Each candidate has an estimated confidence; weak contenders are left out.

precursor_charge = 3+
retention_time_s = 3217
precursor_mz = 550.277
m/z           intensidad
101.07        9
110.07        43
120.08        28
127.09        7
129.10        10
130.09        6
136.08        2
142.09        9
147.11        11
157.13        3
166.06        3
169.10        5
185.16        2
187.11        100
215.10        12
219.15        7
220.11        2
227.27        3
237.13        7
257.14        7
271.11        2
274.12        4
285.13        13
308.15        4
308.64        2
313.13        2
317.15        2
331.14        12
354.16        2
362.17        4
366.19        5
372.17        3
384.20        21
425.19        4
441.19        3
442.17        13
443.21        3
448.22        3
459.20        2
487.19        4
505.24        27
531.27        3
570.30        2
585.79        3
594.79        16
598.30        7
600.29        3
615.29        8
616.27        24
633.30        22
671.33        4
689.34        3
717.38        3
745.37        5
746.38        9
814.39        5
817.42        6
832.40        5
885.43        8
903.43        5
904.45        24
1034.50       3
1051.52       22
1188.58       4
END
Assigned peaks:
y1 147.11
y4 448.22
y5 505.24
y6 633.30
y6^2+ 317.15
y7 746.38
y8 817.42
y9 904.45
y10 1051.52
y11 1188.58
y11^2+ 594.79
b2 215.10
b3 362.17
b5 598.30
b6 745.37
b7 832.40
b8 903.43
y1-H2O 129.10
y1-NH3 130.09
y6-NH3 616.27
y6-NH3^2+ 308.64
y10-NH3 1034.50
y11-H2O^2+ 585.79
b7-H2O 814.39
b8-H2O 885.43
a2 187.11
a5 570.30
a6 717.38
int. VH 237.13
int. HF-CO 257.14
int. HF 285.13
int. HFS-H2O 354.16
int. HFS 372.17
int. FVH 384.20
int. FVHF 531.27
imm. Q 101.07
imm. H 110.07
imm. F 120.08
Putative IDs:
1. DVFVHFSAIQGN(-17.03)GFK 70%

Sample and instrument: Protease for the digest: trypsin. Tandem mass spectra were obtained by HCD.